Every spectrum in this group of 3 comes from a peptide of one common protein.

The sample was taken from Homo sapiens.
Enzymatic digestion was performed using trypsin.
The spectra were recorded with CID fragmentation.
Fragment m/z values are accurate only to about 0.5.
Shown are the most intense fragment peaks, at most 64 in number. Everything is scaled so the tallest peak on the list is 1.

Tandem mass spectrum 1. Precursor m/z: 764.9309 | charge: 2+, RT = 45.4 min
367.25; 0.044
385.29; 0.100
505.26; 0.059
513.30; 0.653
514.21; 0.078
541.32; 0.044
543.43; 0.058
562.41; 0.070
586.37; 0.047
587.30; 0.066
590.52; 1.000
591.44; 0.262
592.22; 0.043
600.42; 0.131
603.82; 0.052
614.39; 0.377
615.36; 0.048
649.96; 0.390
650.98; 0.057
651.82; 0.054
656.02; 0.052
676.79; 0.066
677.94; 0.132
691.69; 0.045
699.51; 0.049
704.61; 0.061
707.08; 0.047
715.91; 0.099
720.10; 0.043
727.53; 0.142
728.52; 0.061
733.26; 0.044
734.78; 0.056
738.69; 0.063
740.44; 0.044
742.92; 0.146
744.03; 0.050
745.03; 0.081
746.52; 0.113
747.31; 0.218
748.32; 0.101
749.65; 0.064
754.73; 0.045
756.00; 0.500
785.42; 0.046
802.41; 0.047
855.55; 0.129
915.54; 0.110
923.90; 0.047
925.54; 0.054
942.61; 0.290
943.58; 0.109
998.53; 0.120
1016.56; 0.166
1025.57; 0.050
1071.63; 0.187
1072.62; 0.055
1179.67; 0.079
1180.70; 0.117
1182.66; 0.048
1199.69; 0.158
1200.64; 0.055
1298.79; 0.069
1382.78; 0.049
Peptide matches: {"MVVQESQLTPLRK": "99%"}
Matched peaks: y4 (513.30); y4 13C (514.21); b5 (587.30); y10++ (600.42); y5 (614.39); y5 13C (615.36); y11++ (649.96); y12++ (699.51); y6 (727.53); y6 13C (728.52); precursor-H2O++ (756.00); b7-NH3 (785.42); b7 (802.41); y7 (855.55); b8 (915.54); y8-NH3 (925.54); y8 (942.61); y8 13C (943.58); b9-H2O (998.53); b9 (1016.56); y9 (1071.63); y9 13C (1072.62); y10-NH3 (1182.66); y10 (1199.69); y10 13C (1200.64); y11 (1298.79); b12 (1382.78)

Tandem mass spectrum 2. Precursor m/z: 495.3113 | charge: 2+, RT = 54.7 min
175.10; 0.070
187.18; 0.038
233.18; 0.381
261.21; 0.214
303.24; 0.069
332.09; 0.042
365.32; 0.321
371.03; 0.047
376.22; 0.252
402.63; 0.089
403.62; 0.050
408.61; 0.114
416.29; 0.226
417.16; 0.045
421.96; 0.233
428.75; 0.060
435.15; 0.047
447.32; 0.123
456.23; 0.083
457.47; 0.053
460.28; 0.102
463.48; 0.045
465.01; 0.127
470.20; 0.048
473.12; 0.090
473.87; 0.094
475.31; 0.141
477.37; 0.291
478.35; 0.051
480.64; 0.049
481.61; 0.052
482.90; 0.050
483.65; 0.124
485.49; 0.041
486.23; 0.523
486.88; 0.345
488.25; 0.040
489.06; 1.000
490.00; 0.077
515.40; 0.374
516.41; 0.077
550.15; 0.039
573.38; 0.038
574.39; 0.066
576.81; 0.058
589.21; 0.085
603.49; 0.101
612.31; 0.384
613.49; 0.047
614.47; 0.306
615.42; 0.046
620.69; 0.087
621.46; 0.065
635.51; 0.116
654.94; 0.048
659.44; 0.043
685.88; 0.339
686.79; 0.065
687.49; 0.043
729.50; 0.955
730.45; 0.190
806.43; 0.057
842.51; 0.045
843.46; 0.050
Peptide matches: {"FLDVVLKR": "99%"}
Matched peaks: y1 (175.10); a2 (233.18); b2 (261.21); y2 (303.24); y6++ (365.32); b3 (376.22); y3 (416.29); y3 13C (417.16); y7++ (421.96); a4 (447.32); b4 (475.31); precursor-H2O++ (486.23); y4 (515.40); y4 13C (516.41); b5 (574.39); y5 (614.47); y5 13C (615.42); a6 (659.44); b6 (687.49); y6 (729.50); y6 13C (730.45); y7 (842.51)

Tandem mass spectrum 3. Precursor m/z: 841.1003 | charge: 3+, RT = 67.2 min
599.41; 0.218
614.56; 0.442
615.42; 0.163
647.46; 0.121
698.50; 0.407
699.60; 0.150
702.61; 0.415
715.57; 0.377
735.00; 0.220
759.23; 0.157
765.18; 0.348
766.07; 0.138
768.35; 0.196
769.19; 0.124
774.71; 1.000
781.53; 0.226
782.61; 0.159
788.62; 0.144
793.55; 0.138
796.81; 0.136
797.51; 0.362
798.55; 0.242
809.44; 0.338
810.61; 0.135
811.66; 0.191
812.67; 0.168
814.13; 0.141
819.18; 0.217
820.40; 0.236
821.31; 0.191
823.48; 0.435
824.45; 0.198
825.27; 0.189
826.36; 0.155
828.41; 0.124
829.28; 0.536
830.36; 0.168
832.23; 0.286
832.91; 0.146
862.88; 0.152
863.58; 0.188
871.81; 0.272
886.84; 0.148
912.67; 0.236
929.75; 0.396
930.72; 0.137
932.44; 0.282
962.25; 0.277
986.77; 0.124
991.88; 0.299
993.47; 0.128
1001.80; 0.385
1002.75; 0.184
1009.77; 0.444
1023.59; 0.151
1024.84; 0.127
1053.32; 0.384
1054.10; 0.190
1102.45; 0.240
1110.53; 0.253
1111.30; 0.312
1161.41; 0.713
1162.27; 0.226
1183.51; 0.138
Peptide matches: {"SLTDSC(cam)SLEVSDRHHVVPITLR": "99%"}
Matched peaks: y5 (599.41); y10++ (614.56); y6 (698.50); y6 13C (699.60); y18+++ (702.61); y12++ (715.57); y13++ (765.18); y20+++ (774.71); y7 (797.51); y14++ (829.28); b15++ (862.88); b16++ (912.67); y16++ (929.75); b17++ (962.25); b9 (993.47); y17++ (1009.77); y18++ (1053.32); y19++ (1110.53); y20++ (1161.41)

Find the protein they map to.
FRAS1-related extracellular matrix protein 2 (FREM2, Q5SZK8).